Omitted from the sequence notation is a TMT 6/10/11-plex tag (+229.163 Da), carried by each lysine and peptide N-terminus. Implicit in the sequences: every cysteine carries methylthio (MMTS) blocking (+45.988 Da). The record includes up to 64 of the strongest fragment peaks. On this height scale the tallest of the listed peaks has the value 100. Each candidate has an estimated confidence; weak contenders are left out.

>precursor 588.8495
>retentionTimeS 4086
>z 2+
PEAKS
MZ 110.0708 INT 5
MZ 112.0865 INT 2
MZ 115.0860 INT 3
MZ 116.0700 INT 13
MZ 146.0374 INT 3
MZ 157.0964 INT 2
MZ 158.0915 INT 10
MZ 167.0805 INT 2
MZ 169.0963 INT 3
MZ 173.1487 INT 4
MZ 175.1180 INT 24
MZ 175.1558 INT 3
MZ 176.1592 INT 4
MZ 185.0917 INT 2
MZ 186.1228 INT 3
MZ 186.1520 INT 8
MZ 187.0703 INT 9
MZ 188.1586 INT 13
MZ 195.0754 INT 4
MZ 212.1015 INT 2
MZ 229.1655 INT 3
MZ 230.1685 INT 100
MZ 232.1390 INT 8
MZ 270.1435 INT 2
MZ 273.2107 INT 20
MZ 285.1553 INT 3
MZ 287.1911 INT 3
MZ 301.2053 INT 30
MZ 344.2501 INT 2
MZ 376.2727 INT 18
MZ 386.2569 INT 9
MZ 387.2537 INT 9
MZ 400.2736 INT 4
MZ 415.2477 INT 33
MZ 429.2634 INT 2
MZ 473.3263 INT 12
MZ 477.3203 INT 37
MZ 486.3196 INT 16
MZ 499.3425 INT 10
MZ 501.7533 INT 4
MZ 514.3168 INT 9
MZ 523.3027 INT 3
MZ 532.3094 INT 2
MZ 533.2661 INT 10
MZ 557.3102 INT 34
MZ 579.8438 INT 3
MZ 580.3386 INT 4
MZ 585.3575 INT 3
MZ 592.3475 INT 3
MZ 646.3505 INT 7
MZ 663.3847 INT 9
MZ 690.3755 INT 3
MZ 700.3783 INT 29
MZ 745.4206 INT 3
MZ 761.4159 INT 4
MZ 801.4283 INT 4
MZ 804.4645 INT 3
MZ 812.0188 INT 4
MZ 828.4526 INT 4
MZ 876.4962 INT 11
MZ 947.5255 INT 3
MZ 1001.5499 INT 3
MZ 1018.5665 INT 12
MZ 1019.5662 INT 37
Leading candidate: ANVADTK
Probability correct: 99%
Modified residues: only the fixed ones
Formula: C45[13C]8H91N11[15N]2O16
Intensity explained: 54%
Backbone bonds with an ion: 6 of 6
Stretches of unproven order: none
Identified fragments:
230.1685 cleaved tag
273.2107 a1
285.1553 int. NVA
301.2053 b1
376.2727 y1
387.2537 a2
415.2477 b2
477.3203 y2
486.3196 a3
514.3168 b3
579.8438 prec-H2O++
580.3386 prec-NH3++
585.3575 b4
592.3475 y3
646.3505 y4-NH3
663.3847 y4
700.3783 b5
745.4206 y5-NH3
801.4283 b6
876.4962 y6

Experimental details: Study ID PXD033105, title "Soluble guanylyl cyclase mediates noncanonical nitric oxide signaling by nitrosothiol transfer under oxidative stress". Species listed for the study: Mus musculus and Rattus norvegicus. Cleaved with trypsin. The spectra were recorded on Q Exactive HF.